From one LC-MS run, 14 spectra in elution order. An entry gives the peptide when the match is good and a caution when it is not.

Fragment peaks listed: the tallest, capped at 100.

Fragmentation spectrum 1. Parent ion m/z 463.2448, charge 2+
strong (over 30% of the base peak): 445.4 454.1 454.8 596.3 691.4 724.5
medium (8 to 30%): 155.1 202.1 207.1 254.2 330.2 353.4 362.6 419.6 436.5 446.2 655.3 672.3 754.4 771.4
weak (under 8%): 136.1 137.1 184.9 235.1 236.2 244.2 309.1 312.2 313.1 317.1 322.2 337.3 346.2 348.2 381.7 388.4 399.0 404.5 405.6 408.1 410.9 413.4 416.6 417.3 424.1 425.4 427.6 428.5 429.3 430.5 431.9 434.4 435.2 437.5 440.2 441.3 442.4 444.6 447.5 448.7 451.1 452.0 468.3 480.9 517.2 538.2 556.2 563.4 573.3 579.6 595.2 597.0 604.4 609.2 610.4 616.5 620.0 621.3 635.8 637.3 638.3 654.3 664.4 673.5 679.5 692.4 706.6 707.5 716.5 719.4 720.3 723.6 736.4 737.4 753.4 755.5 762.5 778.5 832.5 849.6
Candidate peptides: {"SNQQDVVK[Label:13C(6)15N(2)]": "99%"}
Mass error: -0.6 ppm
Backbone bonds with an ion: 7 of 7
Protein's organism: Staphylococcus aureus
Residues the ladder does not order: none
Peak identities: 454.1 is p-H2O 2+, 724.5 is y6, 596.3 is y5, 362.6 is y6 2+, 754.4 is b7-NH3, 254.2 is y2, 419.6 is y7 2+, 202.1 is b2, 353.4 is y3, 771.4 is b7, 655.3 is b6-NH3, 672.3 is b6, 155.1 is y1, 330.2 is b3, 468.3 is y4, 673.5 is b6 M+1, 313.1 is b3-NH3, 440.2 is b4-H2O, 137.1 is y1-H2O, 753.4 is b7-H2O, 556.2 is b5-NH3, 573.3 is b5, 654.3 is b6-H2O, 755.5 is b7-NH3 M+1, 312.2 is b3-H2O

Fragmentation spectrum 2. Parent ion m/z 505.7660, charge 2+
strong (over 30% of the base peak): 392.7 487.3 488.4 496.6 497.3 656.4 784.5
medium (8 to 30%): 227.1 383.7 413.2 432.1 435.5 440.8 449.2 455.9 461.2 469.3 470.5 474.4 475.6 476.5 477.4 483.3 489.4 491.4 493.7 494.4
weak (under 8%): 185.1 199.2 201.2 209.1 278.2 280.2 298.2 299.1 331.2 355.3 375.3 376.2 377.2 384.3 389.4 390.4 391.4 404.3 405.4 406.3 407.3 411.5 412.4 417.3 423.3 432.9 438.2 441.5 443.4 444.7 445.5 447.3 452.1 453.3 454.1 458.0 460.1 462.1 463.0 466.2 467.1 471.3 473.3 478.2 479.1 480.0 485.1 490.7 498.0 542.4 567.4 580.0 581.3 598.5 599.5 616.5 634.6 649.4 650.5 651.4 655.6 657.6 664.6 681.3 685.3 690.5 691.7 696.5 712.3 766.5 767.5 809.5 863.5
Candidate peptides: {"LLQNENNR[Label:13C(6)15N(4)]": "99%"}
Mass error: -0.6 ppm
Backbone bonds with an ion: 7 of 7
Protein's organism: Staphylococcus aureus
Residues the ladder does not order: none
Peak identities: 496.6 is p-H2O 2+, 784.5 is y6, 392.7 is y6 2+, 656.4 is y5, 449.2 is y7 2+, 413.2 is y3, 469.3 is b4, 227.1 is b2, 199.2 is a2, 598.5 is b5, 355.3 is b3, 185.1 is y1, 542.4 is y4, 581.3 is b5-NH3, 712.3 is b6

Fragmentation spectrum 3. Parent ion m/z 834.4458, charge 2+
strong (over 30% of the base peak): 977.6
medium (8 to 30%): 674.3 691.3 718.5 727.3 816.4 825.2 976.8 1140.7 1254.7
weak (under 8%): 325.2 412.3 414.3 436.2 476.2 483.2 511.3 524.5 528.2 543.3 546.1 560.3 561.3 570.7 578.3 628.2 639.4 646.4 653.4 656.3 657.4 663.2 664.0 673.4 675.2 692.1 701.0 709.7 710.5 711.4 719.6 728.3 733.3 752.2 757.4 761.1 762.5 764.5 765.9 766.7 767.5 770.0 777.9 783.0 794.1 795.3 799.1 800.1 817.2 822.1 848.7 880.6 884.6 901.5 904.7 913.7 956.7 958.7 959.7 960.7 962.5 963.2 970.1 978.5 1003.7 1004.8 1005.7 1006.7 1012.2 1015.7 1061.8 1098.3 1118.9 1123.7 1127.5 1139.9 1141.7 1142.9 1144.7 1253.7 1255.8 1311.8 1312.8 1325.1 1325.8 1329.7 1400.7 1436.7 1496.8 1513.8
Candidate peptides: {"ITQANYPLNEGQAIK[Label:13C(6)15N(2)]": "99%"}
Mass error: +0.0 ppm
Backbone bonds with an ion: 10 of 14
Protein's organism: Staphylococcus aureus
Residues the ladder does not order: I1-T2, P7-L8, G11-A13
Peak identities: 977.6 is y9, 1140.7 is y10, 691.3 is b6, 674.3 is b6-NH3, 1254.7 is y11, 727.3 is y13 2+, 825.2 is p-H2O 2+, 718.5 is y13-H2O 2+, 767.5 is y7, 1325.8 is y12, 673.4 is b6-H2O, 511.3 is b5-NH3, 1513.8 is b14, 1141.7 is y10 M+1, 524.5 is y5, 528.2 is b5, 978.5 is y9 M+1, 653.4 is y6, 692.1 is b6 M+1, 1496.8 is b14-NH3, 901.5 is b8, 1400.7 is b13, 414.3 is b4, 1311.8 is b12-H2O, 1123.7 is y10-NH3, 1255.8 is y11 M+1, 675.2 is b6-NH3 M+1

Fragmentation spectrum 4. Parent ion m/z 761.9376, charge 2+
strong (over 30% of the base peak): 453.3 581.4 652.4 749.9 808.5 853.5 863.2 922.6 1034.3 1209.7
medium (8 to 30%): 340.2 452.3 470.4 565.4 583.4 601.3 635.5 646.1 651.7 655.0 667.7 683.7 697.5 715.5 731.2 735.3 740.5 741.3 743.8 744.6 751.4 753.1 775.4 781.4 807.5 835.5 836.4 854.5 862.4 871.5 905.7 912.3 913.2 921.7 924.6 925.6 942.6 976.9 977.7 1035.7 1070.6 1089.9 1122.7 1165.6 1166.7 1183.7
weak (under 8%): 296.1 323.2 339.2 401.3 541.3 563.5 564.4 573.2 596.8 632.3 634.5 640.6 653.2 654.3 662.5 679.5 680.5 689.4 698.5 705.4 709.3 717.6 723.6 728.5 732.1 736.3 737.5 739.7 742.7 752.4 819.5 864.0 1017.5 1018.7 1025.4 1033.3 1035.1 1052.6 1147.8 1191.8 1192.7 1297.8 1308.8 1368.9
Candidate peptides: {"LTVSSLNGVAQINAK[Label:13C(6)15N(2)]": "99%"}
Mass error: +0.0 ppm
Backbone bonds with an ion: 14 of 14
Residues the ladder does not order: none
Peak identities: 652.4 is y6, 922.6 is y9, 808.5 is y8, 1209.7 is y12, 581.4 is y5, 853.5 is b9-H2O, 453.3 is y4, 1122.7 is y11, 340.2 is y3, 655.0 is y13 2+, 1035.7 is y10, 583.4 is b6-H2O, 751.4 is y7, 924.6 is b10-H2O, 871.5 is b9, 1183.7 is b12, 697.5 is b7-H2O, 1070.6 is b11, 715.5 is b7, 470.4 is b5-H2O, 753.1 is p-H2O 2+, 601.3 is b6, 925.6 is b10-H2O M+1, 635.5 is y6-NH3, 942.6 is b10, 1052.6 is b11-H2O, 323.2 is y3-NH3, 752.4 is y7 M+1, 564.4 is y5-NH3, 296.1 is b3-H2O, 563.5 is y5-H2O, 1191.8 is y12-H2O, 1297.8 is b13, 1368.9 is b14, 401.3 is b4, 634.5 is y6-H2O, 1308.8 is y13, 705.4 is y14 2+

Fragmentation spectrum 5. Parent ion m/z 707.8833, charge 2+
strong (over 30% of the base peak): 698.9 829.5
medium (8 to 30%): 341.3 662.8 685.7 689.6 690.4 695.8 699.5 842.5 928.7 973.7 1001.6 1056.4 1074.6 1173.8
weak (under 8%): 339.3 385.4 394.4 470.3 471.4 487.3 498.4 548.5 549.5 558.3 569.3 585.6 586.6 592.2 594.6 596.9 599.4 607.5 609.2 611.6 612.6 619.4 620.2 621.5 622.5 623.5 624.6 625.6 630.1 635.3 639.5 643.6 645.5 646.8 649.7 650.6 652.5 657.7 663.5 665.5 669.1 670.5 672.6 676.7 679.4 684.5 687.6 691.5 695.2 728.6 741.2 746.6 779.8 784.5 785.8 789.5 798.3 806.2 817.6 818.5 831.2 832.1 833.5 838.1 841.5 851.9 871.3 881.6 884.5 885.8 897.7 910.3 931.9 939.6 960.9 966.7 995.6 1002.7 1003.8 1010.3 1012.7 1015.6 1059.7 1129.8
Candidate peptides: {"QINMVTETITVR[Label:13C(6)15N(4)]": "99%"}
Mass error: -0.3 ppm
Backbone bonds with an ion: 8 of 11
Protein's organism: Staphylococcus aureus
Residues the ladder does not order: Q1-I2, T10-R12
Peak identities: 698.9 is p-H2O 2+, 829.5 is y7, 928.7 is y8, 1173.8 is y10, 728.6 is y6, 470.3 is b4-NH3, 569.3 is b5-NH3, 339.3 is b3-NH3, 599.4 is y5, 385.4 is y3, 670.5 is b6-NH3, 687.6 is b6, 1059.7 is y9, 498.4 is y4, 1012.7 is b9-H2O, 487.3 is b4

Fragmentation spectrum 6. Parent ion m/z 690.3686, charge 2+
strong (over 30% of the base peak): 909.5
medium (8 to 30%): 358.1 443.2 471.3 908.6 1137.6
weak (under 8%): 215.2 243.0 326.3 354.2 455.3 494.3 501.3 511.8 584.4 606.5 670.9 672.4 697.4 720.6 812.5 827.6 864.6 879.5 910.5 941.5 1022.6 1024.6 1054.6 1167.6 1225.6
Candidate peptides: {"IEDIPDPVFAQK[Label:13C(6)15N(2)]": "99%"}
Mass error: +0.2 ppm
Backbone bonds with an ion: 8 of 11
Residues the ladder does not order: I1-E2, P7-V8, A10-Q11
Peak identities: 909.5 is y8, 358.1 is b3, 443.2 is a4, 471.3 is b4, 1137.6 is y10, 243.0 is b2, 697.4 is y6, 812.5 is y7, 501.3 is y4, 1022.6 is y9, 1225.6 is b11, 215.2 is a2, 910.5 is y8 M+1, 354.2 is y3, 879.5 is b8

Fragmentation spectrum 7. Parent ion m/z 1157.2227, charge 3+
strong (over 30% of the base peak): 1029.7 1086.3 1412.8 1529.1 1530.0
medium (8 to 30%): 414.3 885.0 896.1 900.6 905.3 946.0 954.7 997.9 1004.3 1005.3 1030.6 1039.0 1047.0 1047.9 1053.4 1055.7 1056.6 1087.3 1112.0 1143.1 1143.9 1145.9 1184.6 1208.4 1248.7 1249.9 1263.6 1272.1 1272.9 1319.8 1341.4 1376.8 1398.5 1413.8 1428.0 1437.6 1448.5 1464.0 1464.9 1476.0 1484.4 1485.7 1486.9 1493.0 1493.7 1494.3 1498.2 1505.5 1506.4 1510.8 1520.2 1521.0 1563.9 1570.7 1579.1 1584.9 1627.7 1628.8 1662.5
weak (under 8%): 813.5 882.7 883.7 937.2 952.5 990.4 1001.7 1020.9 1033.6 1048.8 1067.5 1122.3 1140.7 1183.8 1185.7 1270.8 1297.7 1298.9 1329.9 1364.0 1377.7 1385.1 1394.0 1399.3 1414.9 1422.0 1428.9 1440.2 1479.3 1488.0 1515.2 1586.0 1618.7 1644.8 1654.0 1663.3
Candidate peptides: {"TIVFNTNHQELDGSETVVSGASC[Carbamidomethyl]TTNSLAPVAK, carrying a sodium ion in place of a proton (+21.982 Da) at an undetermined site": "90%"}
Peak identities: 1529.1 is b29 2+, 1029.7 is y21 2+, 1086.3 is y31 3+, 1412.8 is b12, 1112.0 is b21 2+, 1413.8 is b12 M+1, 954.7 is b17 2+, 1505.5 is y29 2+, 1579.1 is y30 2+, 1004.3 is b18 2+ or y29 3+, 1464.0 is y15, 1248.7 is y12, 1484.4 is b28-H2O 2+, 414.3 is y4, 1047.9 is b19 2+, 1208.4 is y24 2+, 1272.1 is y25 2+, 1055.7 is b9, 1493.7 is b28 2+, 1249.9 is y12 M+1, 1376.8 is y14, 896.1 is b16-H2O 2+, 1662.5 is b32 2+, 1464.9 is y15 M+1, 1448.5 is y28 2+, 1184.6 is b10, 900.6 is y9, 905.3 is b16 2+, 1319.8 is y13, 1056.6 is b9 M+1, 1377.7 is y14 M+1, 1001.7 is y10, 1297.7 is b11, 1185.7 is b10 M+1

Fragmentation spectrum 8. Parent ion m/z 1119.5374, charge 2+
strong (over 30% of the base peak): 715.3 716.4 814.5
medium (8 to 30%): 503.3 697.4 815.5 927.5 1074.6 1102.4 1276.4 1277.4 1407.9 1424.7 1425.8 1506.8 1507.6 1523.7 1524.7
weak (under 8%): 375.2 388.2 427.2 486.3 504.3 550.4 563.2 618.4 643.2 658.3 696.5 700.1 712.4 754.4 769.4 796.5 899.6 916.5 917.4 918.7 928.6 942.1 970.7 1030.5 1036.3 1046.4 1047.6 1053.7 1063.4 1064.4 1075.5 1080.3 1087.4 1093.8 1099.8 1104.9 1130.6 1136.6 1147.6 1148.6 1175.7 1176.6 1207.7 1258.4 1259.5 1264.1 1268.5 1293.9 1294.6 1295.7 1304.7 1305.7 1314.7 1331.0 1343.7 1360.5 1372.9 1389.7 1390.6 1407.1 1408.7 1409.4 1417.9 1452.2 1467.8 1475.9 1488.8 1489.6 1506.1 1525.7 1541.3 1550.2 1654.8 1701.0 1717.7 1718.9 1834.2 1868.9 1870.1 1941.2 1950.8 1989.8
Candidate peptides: {"[Carbamidomethyl]-QLATNEGYETFIVPDDVGGR": "65%"}
Peak identities: 715.3 is y7, 814.5 is y8, 716.4 is y7 M+1, 1524.7 is y14, 1523.7 is b13, 927.5 is y9, 1506.8 is b13-NH3 or y14-H2O, 1424.7 is b12, 503.3 is y5, 697.4 is b6-NH3 or y7-H2O, 1425.8 is b12 M+1, 815.5 is y8 M+1, 1074.6 is y10, 1175.7 is y11, 928.6 is y9 M+1, 1304.7 is y12, 1294.6 is b11-NH3, 1075.5 is y10 M+1, 1063.4 is b9, 917.4 is b8-NH3, 1064.4 is b9 M+1, 388.2 is y4, 1295.7 is b11-NH3 M+1, 1305.7 is y12 M+1, 1525.7 is y14 M+1, 1046.4 is b9-NH3, 1136.6 is a10, 504.3 is y5 M+1, 970.7 is y18 2+, 1176.6 is y11 M+1, 1047.6 is b9-NH3 M+1, 754.4 is b7-NH3

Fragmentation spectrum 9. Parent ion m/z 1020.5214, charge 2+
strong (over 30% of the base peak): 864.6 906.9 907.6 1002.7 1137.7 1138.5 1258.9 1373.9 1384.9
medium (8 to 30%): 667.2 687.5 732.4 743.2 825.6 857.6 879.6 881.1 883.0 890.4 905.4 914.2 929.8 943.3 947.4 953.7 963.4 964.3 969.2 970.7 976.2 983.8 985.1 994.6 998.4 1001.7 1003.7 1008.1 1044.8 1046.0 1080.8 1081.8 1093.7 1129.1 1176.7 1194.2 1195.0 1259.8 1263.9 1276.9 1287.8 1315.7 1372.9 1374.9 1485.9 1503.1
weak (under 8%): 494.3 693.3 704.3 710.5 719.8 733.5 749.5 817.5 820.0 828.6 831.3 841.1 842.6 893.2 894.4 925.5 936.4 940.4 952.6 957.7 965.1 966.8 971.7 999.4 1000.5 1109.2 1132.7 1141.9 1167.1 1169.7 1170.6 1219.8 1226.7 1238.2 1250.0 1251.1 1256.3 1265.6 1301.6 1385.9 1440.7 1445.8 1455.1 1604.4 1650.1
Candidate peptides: {"NFEFEPFQHPITGELVK[Label:13C(6)15N(2)]": "99%"}
Mass error: +1.9 ppm
Backbone bonds with an ion: 5 of 16
Protein's organism: Staphylococcus aureus
Residues the ladder does not order: N1-E3, F4-E5, F7-Q8, P10-K17
Peak identities: 1373.9 is y12, 864.6 is y8, 1001.7 is y9, 687.5 is y12 2+, 1176.7 is b9, 1374.9 is y12 M+1, 1276.9 is y11, 1485.9 is y13-NH3, 825.6 is y14 2+, 749.5 is y7-H2O, 894.4 is b7-NH3, 1650.1 is y14

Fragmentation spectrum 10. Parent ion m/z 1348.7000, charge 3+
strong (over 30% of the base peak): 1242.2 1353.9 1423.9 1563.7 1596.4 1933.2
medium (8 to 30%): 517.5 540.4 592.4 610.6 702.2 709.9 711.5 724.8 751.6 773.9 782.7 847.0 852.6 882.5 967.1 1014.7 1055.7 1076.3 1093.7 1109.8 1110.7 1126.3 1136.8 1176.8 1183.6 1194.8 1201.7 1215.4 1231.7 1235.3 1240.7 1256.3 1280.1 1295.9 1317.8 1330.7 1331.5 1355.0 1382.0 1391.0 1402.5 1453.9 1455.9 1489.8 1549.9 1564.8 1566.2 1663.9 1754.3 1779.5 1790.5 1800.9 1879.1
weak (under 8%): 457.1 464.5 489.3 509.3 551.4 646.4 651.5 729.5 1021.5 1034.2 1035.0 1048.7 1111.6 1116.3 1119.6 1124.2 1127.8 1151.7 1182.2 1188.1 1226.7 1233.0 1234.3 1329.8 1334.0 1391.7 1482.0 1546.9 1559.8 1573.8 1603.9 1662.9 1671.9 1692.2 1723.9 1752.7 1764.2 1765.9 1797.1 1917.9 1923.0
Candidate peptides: {"LSVLGADLLKETLPSIIEGTNESVPQDDTQATFASNIR as its M+1 isotope": "55%"}
Peak identities: 1563.7 is y14, 1240.7 is b12 or b24 2+, 1076.3 is y20 2+, 882.5 is b9, 1231.7 is b24-H2O 2+, 1564.8 is y14 M+1, 489.3 is y4, 1182.2 is b23-H2O 2+, 1573.8 is b30-H2O 2+, 1764.2 is b17, 1188.1 is y22-H2O 2+, 1662.9 is y15

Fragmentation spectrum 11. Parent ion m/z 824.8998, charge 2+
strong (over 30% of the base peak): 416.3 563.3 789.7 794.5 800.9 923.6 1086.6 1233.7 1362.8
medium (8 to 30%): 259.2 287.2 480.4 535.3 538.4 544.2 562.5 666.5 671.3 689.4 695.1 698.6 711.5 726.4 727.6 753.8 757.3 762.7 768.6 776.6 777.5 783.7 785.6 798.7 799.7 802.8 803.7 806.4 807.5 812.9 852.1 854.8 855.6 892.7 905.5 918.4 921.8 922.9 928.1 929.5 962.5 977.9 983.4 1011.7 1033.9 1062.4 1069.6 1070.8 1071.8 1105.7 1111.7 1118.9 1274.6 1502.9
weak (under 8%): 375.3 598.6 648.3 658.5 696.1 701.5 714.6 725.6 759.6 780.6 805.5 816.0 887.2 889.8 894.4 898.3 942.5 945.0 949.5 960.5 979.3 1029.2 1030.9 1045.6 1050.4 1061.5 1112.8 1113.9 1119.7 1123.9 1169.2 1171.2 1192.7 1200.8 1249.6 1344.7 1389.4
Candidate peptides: {"[Delta:H(2)C(2)]-LFEFYEQQYDIK": "85%"}
Mass error: +1.8 ppm
Backbone bonds with an ion: 8 of 11
Protein's organism: Staphylococcus aureus
Residues the ladder does not order: L1-F2, D10-K12
Peak identities: 1086.6 is y8, 1362.8 is y10, 923.6 is y7, 1233.7 is y9, 563.3 is b4, 416.3 is b3, 794.5 is y6, 666.5 is y5, 538.4 is y4, 259.2 is a2, 1274.6 is b9, 1111.7 is b8, 726.4 is b5, 287.2 is b2, 983.4 is b7, 855.6 is b6, 535.3 is a4, 905.5 is y7-H2O, 816.0 is p-H2O 2+, 1112.8 is b8 M+1, 375.3 is y3, 1344.7 is y10-H2O

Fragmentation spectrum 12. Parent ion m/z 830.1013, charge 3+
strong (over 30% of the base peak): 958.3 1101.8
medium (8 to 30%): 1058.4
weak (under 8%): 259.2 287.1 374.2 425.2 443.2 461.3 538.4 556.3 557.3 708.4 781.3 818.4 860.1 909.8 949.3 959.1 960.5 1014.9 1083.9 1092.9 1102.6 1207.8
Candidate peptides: {"[Delta:H(2)C(2)]-FLSSLPVGGIGLDFVHDNGYNLK": "20%", "[Delta:H(2)C(2)]-FLSSLPVGGLGLDFVHDNGYNLK": "20%"}
The I/L forms fit the peaks equally well.
Peak identities for the first candidate: 958.3 is y18 2+, 1101.8 is y21 2+, 1058.4 is y20 2+ or b20 2+, 443.2 is b4-H2O, 556.3 is b5-H2O, 1014.9 is y19 2+, 860.1 is y16 2+, 287.1 is b2, 960.5 is y8, 259.2 is a2, 557.3 is b5-H2O M+1, 708.4 is y6

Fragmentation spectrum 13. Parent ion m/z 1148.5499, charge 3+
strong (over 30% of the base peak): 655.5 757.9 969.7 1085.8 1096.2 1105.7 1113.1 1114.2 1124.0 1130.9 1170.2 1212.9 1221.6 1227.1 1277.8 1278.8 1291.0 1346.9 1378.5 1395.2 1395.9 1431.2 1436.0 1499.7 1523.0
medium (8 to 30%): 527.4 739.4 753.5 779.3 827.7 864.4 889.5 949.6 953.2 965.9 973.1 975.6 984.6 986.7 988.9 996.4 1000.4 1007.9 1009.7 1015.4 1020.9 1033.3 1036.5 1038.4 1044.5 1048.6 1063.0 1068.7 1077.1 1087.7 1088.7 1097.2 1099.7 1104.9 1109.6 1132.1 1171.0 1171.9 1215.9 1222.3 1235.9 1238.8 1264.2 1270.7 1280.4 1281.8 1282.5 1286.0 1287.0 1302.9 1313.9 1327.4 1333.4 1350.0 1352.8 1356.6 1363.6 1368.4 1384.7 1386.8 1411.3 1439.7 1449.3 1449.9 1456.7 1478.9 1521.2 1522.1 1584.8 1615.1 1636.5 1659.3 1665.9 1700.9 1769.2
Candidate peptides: {"ADDTFSNIQLPFYTLSDYNELIEVAENEGK[Label:13C(6)15N(2)]": "90%"}
Mass error: +2.8 ppm
Backbone bonds with an ion: 11 of 29
Protein's organism: Staphylococcus aureus
Residues the ladder does not order: A1-T4, F5-N7, P11-Y18, I22-V24, E26-K30
Peak identities: 1105.7 is b10, 1170.2 is y20 2+, 1291.0 is y22 2+, 1227.1 is y21 2+, 1431.2 is b25 2+, 655.5 is y6, 1395.2 is b24 2+, 1346.9 is y23 2+, 1238.8 is y11, 1352.8 is y12, 1521.2 is y26 2+, 996.4 is y9, 864.4 is b8, 1109.6 is y10

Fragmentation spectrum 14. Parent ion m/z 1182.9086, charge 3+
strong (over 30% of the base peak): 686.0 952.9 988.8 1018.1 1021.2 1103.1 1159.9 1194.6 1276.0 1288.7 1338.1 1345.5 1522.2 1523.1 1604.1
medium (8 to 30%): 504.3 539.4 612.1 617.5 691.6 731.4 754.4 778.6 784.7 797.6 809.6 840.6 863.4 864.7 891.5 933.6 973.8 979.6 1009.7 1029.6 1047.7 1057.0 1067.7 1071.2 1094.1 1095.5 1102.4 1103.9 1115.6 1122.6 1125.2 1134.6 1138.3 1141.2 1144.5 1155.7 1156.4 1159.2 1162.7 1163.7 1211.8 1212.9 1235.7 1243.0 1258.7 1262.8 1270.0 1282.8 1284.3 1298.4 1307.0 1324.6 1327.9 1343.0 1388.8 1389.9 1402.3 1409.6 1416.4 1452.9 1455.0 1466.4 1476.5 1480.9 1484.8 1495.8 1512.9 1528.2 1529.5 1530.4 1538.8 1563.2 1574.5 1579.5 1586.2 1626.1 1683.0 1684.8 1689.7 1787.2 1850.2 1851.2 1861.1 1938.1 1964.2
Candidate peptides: {"GITEADASINWALGLMNEGSQIIDNTTNLFGDR[Label:13C(6)15N(4)]": "99%"}
Mass error: +1.9 ppm
Backbone bonds with an ion: 14 of 32
Protein's organism: Staphylococcus aureus
Residues the ladder does not order: G1-D6, A7-I9, N10-A12, G14-L15, N17-G19, S20-Q21, F30-R33
Peak identities: 1159.9 is y21 2+, 1103.1 is y20 2+, 1018.1 is y18 2+, 1345.5 is y24 2+, 1522.2 is b29 2+, 1604.1 is y14, 952.9 is y17 2+, 1495.8 is b15-NH3, 1512.9 is b15, 933.6 is y8, 504.3 is y4, 1258.7 is y11-NH3, 1071.2 is b21-H2O 2+, 1047.7 is y9, 1162.7 is y10, 731.4 is y6, 1163.7 is y10 M+1, 617.5 is y5, 1480.9 is y27 2+, 1389.9 is y12 M+1, 1388.8 is y12, 1029.6 is y9-H2O

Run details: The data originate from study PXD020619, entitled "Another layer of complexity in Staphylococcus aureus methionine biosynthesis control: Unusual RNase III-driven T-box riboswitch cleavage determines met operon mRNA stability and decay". Species: Staphylococcus aureus subsp. aureus str. Newman. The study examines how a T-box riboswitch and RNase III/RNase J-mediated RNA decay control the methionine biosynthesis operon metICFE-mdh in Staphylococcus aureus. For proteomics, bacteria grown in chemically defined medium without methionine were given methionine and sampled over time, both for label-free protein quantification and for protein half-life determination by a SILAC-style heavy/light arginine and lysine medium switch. Digestion protease: trypsin. Method used for fragmentation: CID. Low-resolution MS/MS; allow 0.5 m/z on fragment masses.